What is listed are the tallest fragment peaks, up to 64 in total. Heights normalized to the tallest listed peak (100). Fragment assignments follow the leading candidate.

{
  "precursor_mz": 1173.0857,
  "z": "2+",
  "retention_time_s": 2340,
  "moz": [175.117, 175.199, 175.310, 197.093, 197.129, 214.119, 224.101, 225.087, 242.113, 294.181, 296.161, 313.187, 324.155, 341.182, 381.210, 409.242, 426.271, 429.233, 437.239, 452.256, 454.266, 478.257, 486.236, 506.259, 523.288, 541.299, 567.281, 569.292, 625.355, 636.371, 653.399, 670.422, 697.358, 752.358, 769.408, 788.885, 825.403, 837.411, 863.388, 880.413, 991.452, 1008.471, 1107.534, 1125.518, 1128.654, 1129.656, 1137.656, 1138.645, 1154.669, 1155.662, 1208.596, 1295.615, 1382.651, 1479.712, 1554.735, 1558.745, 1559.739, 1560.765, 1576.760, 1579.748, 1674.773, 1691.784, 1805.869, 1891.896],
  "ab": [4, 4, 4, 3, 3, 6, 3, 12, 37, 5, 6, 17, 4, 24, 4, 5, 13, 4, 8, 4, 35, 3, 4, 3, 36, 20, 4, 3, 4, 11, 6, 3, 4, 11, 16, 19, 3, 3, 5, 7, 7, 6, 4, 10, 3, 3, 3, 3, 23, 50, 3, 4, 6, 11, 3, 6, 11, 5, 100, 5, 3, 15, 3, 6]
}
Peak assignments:
mz,ion
1576.760,y15+
242.113,b2+
523.288,b5-H2O+
454.266,b4+
341.182,b3+
541.299,b5+
788.885,y15++
313.187,a3+
769.408,b7+
1691.784,y16+
426.271,a4+
636.371,b6-H2O+
752.358,y7+
1479.712,y14+
1559.739,y15-NH3+
880.413,y8+
991.452,y9-NH3+
1558.745,y15-H2O+
1891.896,y18+
1382.651,y13+
1008.471,y9+
214.119,a2+
863.388,y8-NH3+
294.181,y2+
625.355,int PVISID
567.281,y5+
429.233,int ISID
1107.534,y10+
452.256,y4+
1295.615,y12+
381.210,y3+
1208.596,y11+
197.129,int PV
224.101,b2-H2O+
1674.773,y16-NH3+
569.292,int PPSSTV
Rank 1: (+57.02)-SPVISIDPPSSTVQQGQDASFK (70%); another sequence or form (30%)
Observed mass: 2344.157 Da

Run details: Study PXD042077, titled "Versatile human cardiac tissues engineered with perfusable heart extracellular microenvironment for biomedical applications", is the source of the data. The sample derives from Sus scrofa domesticus. Conditions of this sample: material: decellularized heart extracellular matrix hydrogel. Proteins were digested with trypsin. Which instrument and fragmentation? Q Exactive HF and HCD.